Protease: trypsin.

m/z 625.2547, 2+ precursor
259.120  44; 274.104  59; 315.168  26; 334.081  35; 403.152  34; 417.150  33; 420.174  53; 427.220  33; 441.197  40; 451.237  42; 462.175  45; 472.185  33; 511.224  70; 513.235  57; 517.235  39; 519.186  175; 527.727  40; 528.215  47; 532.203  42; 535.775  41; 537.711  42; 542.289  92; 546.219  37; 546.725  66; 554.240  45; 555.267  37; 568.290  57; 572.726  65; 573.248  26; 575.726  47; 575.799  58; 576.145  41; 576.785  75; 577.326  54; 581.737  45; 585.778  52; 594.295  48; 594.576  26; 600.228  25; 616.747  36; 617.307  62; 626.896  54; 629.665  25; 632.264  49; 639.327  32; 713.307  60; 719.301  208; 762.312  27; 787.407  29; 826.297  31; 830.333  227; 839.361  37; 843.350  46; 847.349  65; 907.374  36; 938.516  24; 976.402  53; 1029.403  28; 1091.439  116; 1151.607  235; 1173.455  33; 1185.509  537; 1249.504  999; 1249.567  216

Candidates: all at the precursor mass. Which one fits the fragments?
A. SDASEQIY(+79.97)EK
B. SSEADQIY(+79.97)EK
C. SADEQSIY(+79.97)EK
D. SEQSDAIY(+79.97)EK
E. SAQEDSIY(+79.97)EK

The answer is C, SADEQSIY(+79.97)EK.

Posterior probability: 0.99
Peak assignments:
- 519.186: y3
- 632.264: y4
- 719.301: y5
- 847.349: y6
- 976.402: y7
- 1091.439: y8
- 546.219: y8^2
- 581.737: y9^2
- 274.104: b3
- 403.152: b4
- 830.333: y6-NH3
- 537.711: y8-NH3^2
- 572.726: y9-H2O^2
- 600.228: b6-H2O
- 713.307: b7-H2O
- 616.747: p-NH3^2
- 1249.504: p